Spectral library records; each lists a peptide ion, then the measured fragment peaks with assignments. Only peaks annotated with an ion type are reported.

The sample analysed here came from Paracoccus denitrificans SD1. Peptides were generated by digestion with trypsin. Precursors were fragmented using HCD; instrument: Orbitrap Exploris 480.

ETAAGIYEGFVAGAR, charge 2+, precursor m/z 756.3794
120.081/7 <imm. F>
129.066/3 <internal AG>
136.076/17 <imm. Y>
143.118/8 <internal GI-CO>
155.082/3 <internal TA-H2O>
171.112/5 <internal GI>
173.092/3 <internal TA>
175.119/12 <y1>
187.071/4 <internal EG>
200.103/7 <internal AAG>
203.103/5 <a2>
213.087/15 <b2-H2O>
231.097/6 <b2>
242.151/4 <internal AGI>
284.124/22 <b3-H2O>
293.114/3 <internal YE>
301.152/3 <internal TAAG>
302.135/14 <b3>
303.177/6 <y3>
313.185/6 <internal AAGI>
355.162/13 <b4-H2O>
373.172/3 <b4>
374.215/9 <y4>
395.200/3 <y8-NH3++>
412.183/20 <b5-H2O>
430.193/11 <b5>
473.283/9 <y5>
515.279/3 <a6>
525.266/8 <b6-H2O>
543.274/4 <b6>
620.355/5 <y6>
677.373/33 <y7>
789.393/17 <y8-NH3>
806.416/32 <y8>
969.479/100 <y9>
1082.565/14 <y10>
1139.585/54 <y11>
1210.624/20 <y12>
1281.653/8 <y13>
Reliability: very strong